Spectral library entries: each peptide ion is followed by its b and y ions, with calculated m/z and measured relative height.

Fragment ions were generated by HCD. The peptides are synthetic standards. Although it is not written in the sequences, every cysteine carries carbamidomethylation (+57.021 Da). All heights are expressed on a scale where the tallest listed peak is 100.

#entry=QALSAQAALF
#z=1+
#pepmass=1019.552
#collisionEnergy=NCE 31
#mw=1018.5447
m/z (Th),I(rel),annotation
200.1030,100,b2
313.1870,83,b3
400.2191,47,b4
471.2562,79,b5
549.3031,11,y5
599.3148,35,b6
670.3519,52,b7
741.3890,74,b8
854.4730,17,b9

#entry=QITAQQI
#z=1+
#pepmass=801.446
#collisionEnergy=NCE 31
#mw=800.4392
m/z (Th),I(rel),annotation
132.1019,10,y1
242.1499,100,b2
260.1605,52,y2
343.1976,42,b3
388.2191,30,y3
414.2347,44,b4
542.2933,37,b5
560.3038,11,y5
670.3519,22,b6

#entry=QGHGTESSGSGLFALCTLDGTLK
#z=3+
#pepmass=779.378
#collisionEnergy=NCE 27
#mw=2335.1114
m/z (Th),I(rel),annotation
147.1128,14,y1
260.1969,4,y2
418.2660,20,y4
454.2313,20,y8++
493.2021,37,b11++
510.7733,17,y9++
533.2930,20,y5
549.7441,44,b12++
619.8261,8,y11++
623.2784,47,b13++
646.3770,19,y6
658.7969,56,b14++
715.3389,22,b15++
747.4247,55,y7
748.3949,7,y14++
907.4553,100,y8
985.3970,34,b11
1020.5394,65,y9
1091.5765,59,y10
1098.4811,34,b12
1238.6449,35,y11
1245.5494,5,b13
1316.5865,15,b14

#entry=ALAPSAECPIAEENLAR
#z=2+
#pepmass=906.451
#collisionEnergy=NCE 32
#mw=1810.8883
m/z (Th),I(rel),annotation
175.1190,8,y1
185.1284,43,b2
246.1561,5,y2
256.1656,11,b3
353.2183,1,b4
359.2401,3,y3
440.2504,2,b5
473.2831,11,y4
506.7747,6,y9++
511.2875,3,b6
586.7900,10,y10++
602.3256,13,y5
640.3301,3,b7
730.3459,1,y13++
731.3682,14,y6
778.8723,51,y14++
800.3607,2,b8
802.4053,28,y7
814.3909,10,y15++
915.4894,7,y8
1012.5422,100,y9
1172.5729,41,y10
1301.6155,24,y11
1372.6526,14,y12
1459.6846,13,y13
1556.7373,21,y14
1627.7744,2,y15

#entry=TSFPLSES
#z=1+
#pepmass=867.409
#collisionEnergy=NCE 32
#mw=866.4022
m/z (Th),I(rel),annotation
189.0870,6,b2
322.1245,19,y3
336.1554,5,b3
433.2082,14,b4
435.2086,6,y4
532.2613,100,y5
546.2922,4,b5
679.3297,15,y6

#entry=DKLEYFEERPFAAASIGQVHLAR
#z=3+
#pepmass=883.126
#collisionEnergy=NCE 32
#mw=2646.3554
m/z (Th),I(rel),annotation
175.1190,21,y1
244.1292,39,b2
246.1561,5,y2
248.6532,2,y4++
298.1874,1,y5++
357.2133,33,b3
359.2401,5,y3
390.7274,6,y7++
447.2694,2,y8++
486.2558,16,b4
496.2990,14,y4
526.3040,2,y10++
595.3674,8,y5
605.7906,2,b9++
649.3192,6,b5
719.4017,2,y14++
723.4260,7,y6
727.8512,2,b11++
780.4475,41,y7
796.3876,2,b6
797.4523,15,y15++
798.8883,4,b13++
834.4069,6,b14++
861.9736,31,y16++
893.5316,10,y8
926.4948,23,y17++
934.4649,1,b16++
980.5636,17,y9
1000.0291,62,y18++
1051.6007,13,y10
1081.5607,85,y19++
1122.6378,7,y11
1146.0820,100,y20++
1193.6749,7,y12
1201.6106,2,b21++
1202.6240,79,y21++
1210.5739,2,b9
1437.7961,15,y14
1667.8064,2,b14

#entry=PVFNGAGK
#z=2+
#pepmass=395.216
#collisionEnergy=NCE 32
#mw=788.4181
m/z (Th),I(rel),annotation
147.1128,24,y1
197.1284,34,b2
204.1343,31,y2
275.1714,11,y3
297.1557,7,y6++
332.1928,37,y4
344.1969,5,b3
446.2358,28,y5
515.2612,2,b5
593.3042,100,y6
692.3726,52,y7

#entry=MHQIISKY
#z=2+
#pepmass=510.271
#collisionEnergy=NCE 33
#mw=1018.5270
m/z (Th),I(rel),annotation
182.0812,19,y1
269.1067,100,b2
310.1761,19,y2
397.1653,63,b3
397.2082,16,y3
419.7338,1,b7++
444.7505,28,y7++
510.2493,53,b4
623.3334,16,b5
710.3654,7,b6
751.4349,13,y6
888.4938,5,y7